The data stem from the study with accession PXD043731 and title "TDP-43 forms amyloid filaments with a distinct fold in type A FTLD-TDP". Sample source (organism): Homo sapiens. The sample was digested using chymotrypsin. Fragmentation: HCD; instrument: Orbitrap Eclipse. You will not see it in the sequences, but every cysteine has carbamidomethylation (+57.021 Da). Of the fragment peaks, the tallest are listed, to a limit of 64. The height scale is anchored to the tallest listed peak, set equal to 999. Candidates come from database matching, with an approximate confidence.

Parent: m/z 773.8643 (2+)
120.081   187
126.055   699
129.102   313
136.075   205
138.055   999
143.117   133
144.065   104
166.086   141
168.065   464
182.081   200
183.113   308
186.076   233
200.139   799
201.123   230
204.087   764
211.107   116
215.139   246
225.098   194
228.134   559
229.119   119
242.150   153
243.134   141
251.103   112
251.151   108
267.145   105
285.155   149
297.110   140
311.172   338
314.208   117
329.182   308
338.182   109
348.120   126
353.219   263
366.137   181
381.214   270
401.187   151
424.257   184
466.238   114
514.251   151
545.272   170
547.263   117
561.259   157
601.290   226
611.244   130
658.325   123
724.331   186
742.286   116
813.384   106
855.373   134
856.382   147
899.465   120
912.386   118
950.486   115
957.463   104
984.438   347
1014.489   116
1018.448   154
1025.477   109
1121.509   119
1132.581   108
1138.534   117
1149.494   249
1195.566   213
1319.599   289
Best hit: QVGLMETDQHIEF, very strong, 99%
Elemental formula: C67H103N17O23S
Precursor error: +0.5 ppm
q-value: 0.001
Protein match: Probable E3 ubiquitin-protein ligase HECTD4 (HECTD4, Q9Y4D8)
Measured neutral mass: 1545.714 Da
Residues the ladder does not order: Q1-V2, T7-Q9, H10-E12
Assigned peaks:
120.081   187 imm(F)
126.055   699 none
129.102   313 none
136.075   205 none
138.055   999 none
143.117   133 none
144.065   104 none
166.086   141 y1
168.065   464 none
182.081   200 none
183.113   308 none
186.076   233 none
200.139   799 a2
201.123   230 none
204.087   764 none
211.107   116 b2-NH3
215.139   246 none
225.098   194 none
228.134   559 b2
229.119   119 none
242.150   153 none
243.134   141 none
251.103   112 none
251.151   108 none
267.145   105 b3-H2O
285.155   149 b3
297.110   140 none
311.172   338 none
314.208   117 none
329.182   308 none
338.182   109 none
348.120   126 none
353.219   263 none
366.137   181 none
381.214   270 b4-NH3
401.187   151 none
424.257   184 none
466.238   114 none
514.251   151 none
545.272   170 y4
547.263   117 none
561.259   157 b10-H2O²⁺
601.290   226 none
611.244   130 none
658.325   123 b6
724.331   186 none
742.286   116 none
813.384   106 none
855.373   134 none
856.382   147 b8-H2O
899.465   120 none
912.386   118 none
950.486   115 none
957.463   104 none
984.438   347 b9-H2O
1014.489   116 none
1018.448   154 y8
1025.477   109 none
1121.509   119 b10-H2O
1132.581   108 none
1138.534   117 none
1149.494   249 y9
1195.566   213 none
1319.599   289 y11